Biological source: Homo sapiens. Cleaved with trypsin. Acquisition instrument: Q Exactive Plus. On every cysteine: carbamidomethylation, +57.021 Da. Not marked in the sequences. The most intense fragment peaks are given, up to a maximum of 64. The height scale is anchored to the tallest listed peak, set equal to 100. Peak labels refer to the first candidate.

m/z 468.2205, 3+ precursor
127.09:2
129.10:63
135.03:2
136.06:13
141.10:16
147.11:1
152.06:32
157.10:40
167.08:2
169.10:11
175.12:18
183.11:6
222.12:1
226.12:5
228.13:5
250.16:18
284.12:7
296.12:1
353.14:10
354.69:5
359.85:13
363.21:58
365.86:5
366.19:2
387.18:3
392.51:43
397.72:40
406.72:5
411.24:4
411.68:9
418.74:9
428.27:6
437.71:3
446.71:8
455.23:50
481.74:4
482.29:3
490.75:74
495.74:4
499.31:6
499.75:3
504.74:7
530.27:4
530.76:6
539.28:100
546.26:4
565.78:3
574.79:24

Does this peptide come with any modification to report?
Yep: phosphorylation on S7.

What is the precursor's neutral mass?
Computed: 1401.640 Da. Method: (m/z − 1.00728) × 3.

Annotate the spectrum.
539.28  y10-H3PO4(2+)
490.75  y9-H3PO4(2+)
129.10  a2
363.21  y6(2+)
455.23  y8-H3PO4(2+)
392.51  y10(3+)
157.10  b2
397.72  y7-H3PO4(2+)
574.79  y11-H3PO4(2+)
175.12  y1
250.16  y4(2+)
141.10  internal-AP-CO
169.10  internal-AP
446.71  y7(2+)
284.12  internal-PAD
499.31  y4
428.27  y3
354.69  y6-NH3(2+)
228.13  b3
411.24  y3-NH3
565.78  b12-H3PO4(2+)
482.29  y4-NH3

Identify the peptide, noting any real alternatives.
GVAPADS[Phospho]PEAPRR - secure